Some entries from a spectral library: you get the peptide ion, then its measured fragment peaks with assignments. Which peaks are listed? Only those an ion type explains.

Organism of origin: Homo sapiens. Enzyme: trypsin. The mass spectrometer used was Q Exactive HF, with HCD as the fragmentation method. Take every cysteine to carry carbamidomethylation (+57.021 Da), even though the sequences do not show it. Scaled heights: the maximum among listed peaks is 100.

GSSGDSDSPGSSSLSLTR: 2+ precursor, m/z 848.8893
175.119: 17% <y(1)>
260.086: 12% <SGD internal>
276.167: 8% <y(2)>
357.141: 16% <DSPG internal>
476.282: 12% <y(4)>
676.393: 7% <y(6)>
693.229: 7% <b(8)>
763.430: 10% <y(7)>
907.482: 14% <y(9)>
1004.537: 100% <y(10)>
1091.570: 34% <y(11)>
1206.593: 14% <y(12)>
1293.618: 11% <y(13)>
Confidence: 99%

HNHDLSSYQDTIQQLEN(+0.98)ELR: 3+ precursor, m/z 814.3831
101.071: 38% <Imm-Q>
110.072: 23% <Imm-H>
136.075: 60% <Imm-Y>
175.119: 60% <y(1)>
201.124: 23% <LS internal>
288.203: 44% <y(2)>
417.244: 71% <y(3)>
506.758: 32% <y(8)-H2O++>
532.272: 63% <y(4)>
541.736: 24% <b(9)++>
599.246: 43% <b(10)++>
617.276: 23% <b(5)>
640.767: 73% <b(11)-H2O++>
649.773: 48% <b(11)++>
661.314: 86% <y(5)>
774.401: 58% <y(6)>
885.437: 22% <y(7)-NH3>
902.453: 65% <y(7)>
954.405: 27% <b(8)>
1012.493: 22% <y(8)-H2O>
1013.493: 62% <y(8)-NH3>
1030.518: 100% <y(8)>
1143.585: 25% <y(9)>
1359.662: 18% <y(11)>
Confidence: 99%

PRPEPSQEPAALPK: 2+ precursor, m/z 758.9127
129.102: 21% <y(1)-H2O>
130.086: 5% <y(1)-NH3>
147.113: 15% <y(1)>
226.154: 12% <y(2)-H2O>
240.134: 7% <PAA internal>
244.165: 100% <y(2)>
254.161: 13% <b(2)>
357.250: 8% <y(3)>
480.255: 6% <b(4)>
545.270: 15% <b(10)++>
580.789: 14% <b(11)++>
921.443: 14% <b(8)>
1160.569: 18% <b(11)>
1245.659: 19% <a(12)>
1273.651: 52% <b(12)>
Confidence: 99%

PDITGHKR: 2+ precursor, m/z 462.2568
110.071: 16% <Imm-H>
175.119: 83% <y(1)>
185.092: 34% <a(2)>
213.087: 100% <b(2)>
356.216: 21% <y(6)++>
497.294: 34% <y(4)>
598.342: 75% <y(5)>
711.425: 44% <y(6)>
826.452: 52% <y(7)>
Confidence: 99%